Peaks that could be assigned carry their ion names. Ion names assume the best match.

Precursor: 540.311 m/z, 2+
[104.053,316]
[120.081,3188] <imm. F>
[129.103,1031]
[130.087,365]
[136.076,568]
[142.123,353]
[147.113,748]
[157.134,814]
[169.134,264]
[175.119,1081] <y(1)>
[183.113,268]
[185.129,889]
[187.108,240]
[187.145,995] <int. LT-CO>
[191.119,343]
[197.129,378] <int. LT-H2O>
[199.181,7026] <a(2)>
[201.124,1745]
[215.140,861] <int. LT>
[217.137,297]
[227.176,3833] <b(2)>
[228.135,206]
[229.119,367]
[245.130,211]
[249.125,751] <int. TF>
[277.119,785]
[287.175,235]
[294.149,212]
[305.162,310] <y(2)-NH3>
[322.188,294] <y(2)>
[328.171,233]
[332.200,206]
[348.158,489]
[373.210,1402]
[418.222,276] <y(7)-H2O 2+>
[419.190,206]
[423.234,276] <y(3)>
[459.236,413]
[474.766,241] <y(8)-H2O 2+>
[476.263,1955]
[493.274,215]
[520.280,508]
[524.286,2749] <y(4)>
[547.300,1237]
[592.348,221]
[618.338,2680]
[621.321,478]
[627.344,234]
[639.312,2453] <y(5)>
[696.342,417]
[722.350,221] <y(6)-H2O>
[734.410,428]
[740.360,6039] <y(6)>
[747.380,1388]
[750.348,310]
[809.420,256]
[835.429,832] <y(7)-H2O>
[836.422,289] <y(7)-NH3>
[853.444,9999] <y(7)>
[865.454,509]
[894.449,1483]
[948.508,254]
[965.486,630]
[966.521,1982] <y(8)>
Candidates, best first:
  LLLTDTTFR [0.99]
Molecular formula: C49H82N12O15
Calculated monoisotopic mass: 1078.6023 Da
Intensity explained: 63%
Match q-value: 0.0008

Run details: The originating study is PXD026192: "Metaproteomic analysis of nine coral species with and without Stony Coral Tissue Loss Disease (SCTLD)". Sample details: organism: Pseudodiploria strigosa; material: coral nubbin (tissue with skeleton). Proteins were cut into peptides with trypsin. The mass spectrometer was Orbitrap Fusion Lumos.